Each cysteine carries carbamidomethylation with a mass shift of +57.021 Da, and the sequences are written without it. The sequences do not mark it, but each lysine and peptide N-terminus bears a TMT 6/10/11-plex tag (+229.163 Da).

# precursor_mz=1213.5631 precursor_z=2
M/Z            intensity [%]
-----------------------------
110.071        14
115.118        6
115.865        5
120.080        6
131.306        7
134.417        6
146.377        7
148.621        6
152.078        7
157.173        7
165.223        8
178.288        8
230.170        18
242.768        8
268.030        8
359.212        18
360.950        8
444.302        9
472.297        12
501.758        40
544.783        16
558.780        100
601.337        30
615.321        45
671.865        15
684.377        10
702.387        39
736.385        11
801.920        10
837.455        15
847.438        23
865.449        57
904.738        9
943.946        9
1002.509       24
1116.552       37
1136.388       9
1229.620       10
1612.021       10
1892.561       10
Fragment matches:
mz,ion
865.45,b5+
702.39,b4+
1116.55,b7+
601.34,b3+
1002.51,b6+
847.44,b5-H2O+
230.17,tag ion
359.21,b1+
837.46,a5+
671.87,b9++
110.07,imm. H
472.30,b2+
736.39,b10++
684.38,b4-H2O+
444.30,a2+
120.08,imm. F
Candidate sequences: {"EIETYHNLLEGGQEDFESS": "99%"}
Calculated mass: 2425.1124 Da
Mass error: -0.3 ppm
Explained intensity: 48%
Bond coverage: 9 of 18
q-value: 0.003
From protein: Keratin, type I cytoskeletal 9 (KRT9, P35527)
Species: Homo sapiens
Neutral mass: 2425.112 Da

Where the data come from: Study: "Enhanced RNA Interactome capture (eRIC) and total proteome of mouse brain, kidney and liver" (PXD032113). The sample is from Mus musculus. Conditions of this sample: strain: C57BL/6J; genotype: wild type. Proteolysis: trypsin. Instrument used: Orbitrap Fusion Lumos.